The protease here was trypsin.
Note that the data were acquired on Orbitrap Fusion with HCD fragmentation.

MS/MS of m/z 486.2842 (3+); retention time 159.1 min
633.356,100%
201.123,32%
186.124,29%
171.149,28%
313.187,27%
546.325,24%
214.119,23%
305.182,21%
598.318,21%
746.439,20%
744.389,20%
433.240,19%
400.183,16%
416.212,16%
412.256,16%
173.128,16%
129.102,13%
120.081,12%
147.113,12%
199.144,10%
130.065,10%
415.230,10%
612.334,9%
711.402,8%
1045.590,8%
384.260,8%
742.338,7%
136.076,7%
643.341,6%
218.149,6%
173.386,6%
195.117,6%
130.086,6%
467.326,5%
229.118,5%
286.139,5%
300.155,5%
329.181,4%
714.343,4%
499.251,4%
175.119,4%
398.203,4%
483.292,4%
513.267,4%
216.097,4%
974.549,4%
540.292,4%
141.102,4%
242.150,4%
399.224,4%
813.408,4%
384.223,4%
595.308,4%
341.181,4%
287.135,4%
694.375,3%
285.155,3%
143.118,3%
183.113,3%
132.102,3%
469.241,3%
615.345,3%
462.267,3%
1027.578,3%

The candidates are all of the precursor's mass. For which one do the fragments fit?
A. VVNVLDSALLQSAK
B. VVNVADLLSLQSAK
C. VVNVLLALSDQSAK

Best fit: B
Matched b and y ion counts: 9 for A, 15 for B and 8 for C.

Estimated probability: 0.99
Matched peaks: {"633.356": "y6", "201.123": "y2-NH3", "186.124": "internal VN-CO", "171.149": "a2", "313.187": "b3", "546.325": "y5", "214.119": "internal VN", "305.182": "y3", "598.318": "b6", "746.439": "y7", "433.240": "y4", "400.183": "internal NVAD", "416.212": "y4-NH3", "412.256": "b4", "129.102": "y1-H2O", "147.113": "y1", "199.144": "b2", "415.230": "y4-H2O", "711.402": "b7", "1045.590": "y10", "384.260": "a4", "218.149": "y2", "130.086": "y1-NH3", "229.118": "internal DL", "286.139": "internal VAD", "300.155": "internal ADL", "329.181": "internal SLQ", "483.292": "b5", "216.097": "internal QS", "974.549": "y9", "242.150": "internal LQ", "399.224": "internal VADL", "384.223": "internal VNVA", "287.135": "internal QSA", "694.375": "b7-NH3", "285.155": "internal NVA", "615.345": "y6-H2O", "1027.578": "y10-H2O"}